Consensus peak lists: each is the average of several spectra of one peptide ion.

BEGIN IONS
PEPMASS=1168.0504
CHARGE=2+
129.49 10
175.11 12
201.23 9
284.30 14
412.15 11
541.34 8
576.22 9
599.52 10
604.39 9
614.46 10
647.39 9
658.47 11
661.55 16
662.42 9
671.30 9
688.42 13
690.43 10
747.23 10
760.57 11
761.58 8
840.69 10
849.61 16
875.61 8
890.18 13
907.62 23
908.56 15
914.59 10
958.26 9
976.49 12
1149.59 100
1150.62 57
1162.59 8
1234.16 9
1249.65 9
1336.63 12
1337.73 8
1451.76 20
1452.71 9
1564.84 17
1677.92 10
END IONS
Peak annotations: y2 +HK at 284.30; y5 +AEY at 647.39; y6 +L at 760.57; y7 +D at 875.61; y8 +T at 976.49; y10 +GE at 1162.59; y11 +S at 1249.65; y12 +S at 1336.63; y13 +D at 1451.76; y14 +L at 1564.84; y15 +L at 1677.92; y16^2 +T at 890.18; b6 at 658.47; y12+i at 1337.73; y13+i at 1452.71
Candidate sequences: {"LENEATLLDSSGETDLAEYHK": 0.99}
Chemical formula: C99H155N25O40; Theoretical neutral mass: 2334.0863 Da; Cleavages seen: 12 of 20

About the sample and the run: Derived from Zea mays. The fragments were produced by HCD. Low-resolution MS/MS; allow 0.5 m/z on fragment masses.